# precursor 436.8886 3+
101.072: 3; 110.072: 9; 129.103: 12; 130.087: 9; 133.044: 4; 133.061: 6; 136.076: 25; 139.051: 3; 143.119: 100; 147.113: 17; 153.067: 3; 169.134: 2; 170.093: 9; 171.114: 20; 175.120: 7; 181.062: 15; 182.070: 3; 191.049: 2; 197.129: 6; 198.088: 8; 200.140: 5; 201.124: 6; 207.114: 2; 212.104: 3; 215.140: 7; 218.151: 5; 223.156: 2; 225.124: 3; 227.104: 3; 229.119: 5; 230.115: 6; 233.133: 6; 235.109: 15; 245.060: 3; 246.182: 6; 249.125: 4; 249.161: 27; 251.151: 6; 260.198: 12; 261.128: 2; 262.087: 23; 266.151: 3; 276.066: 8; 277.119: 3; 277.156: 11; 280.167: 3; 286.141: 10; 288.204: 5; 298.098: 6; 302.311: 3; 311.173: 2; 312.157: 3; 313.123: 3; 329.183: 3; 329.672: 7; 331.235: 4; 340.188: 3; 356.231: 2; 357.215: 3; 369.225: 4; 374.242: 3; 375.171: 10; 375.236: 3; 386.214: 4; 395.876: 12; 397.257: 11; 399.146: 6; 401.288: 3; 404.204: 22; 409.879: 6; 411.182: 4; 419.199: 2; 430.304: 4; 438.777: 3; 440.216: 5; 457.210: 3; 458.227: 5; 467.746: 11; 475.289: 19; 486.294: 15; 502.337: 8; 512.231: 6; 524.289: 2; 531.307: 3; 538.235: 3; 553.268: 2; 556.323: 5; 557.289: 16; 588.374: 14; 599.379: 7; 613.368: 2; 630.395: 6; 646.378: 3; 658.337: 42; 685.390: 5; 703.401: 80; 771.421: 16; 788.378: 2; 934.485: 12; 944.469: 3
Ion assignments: y1 +K = 147.11, y2 +L = 260.20, y3 +H = 397.26, y4 +C(cam) = 557.29, y5 +T = 658.34, y5++ = 329.67, y6 +I = 771.42, y6++ = 386.21, y7 +Y = 934.49, y7++ = 467.75, y8++ +I = 524.29, b2 +NM(ox) = 262.09, b3 +I = 375.17, b4 +Y = 538.24, y1-H2O = 129.10, y1-NH3 = 130.09, b2-CH4SO = 198.09, b2-NH3 = 245.06, b3-CH4SO = 311.17, int TC(cam)H = 399.15, int C(cam)HL = 411.18, int ITC(cam)H = 512.23, immonium H = 110.07, immonium C(cam) = 133.04, immonium Y = 136.08
Peptide: NM(ox)IYITC(cam)HLK [99%]
PTMs: oxidation on M2 and carbamidomethylation on C7
Calculated mass: 1307.6366 Da
Precursor error: +5.6 ppm
Protein match: Zona pellucida sperm-binding protein 3 (ZP3, P48830)
Location: 275-284
Organism: Bos taurus
Precursor neutral mass: 1307.644 Da
Order not fixed by the main ion series: N1-M2

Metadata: The sample derives from Bos taurus. Recorded for this sample: material: in vitro matured oocytes (pool of 200). The enzyme used for digestion was trypsin. Note that the instrument was Q Exactive.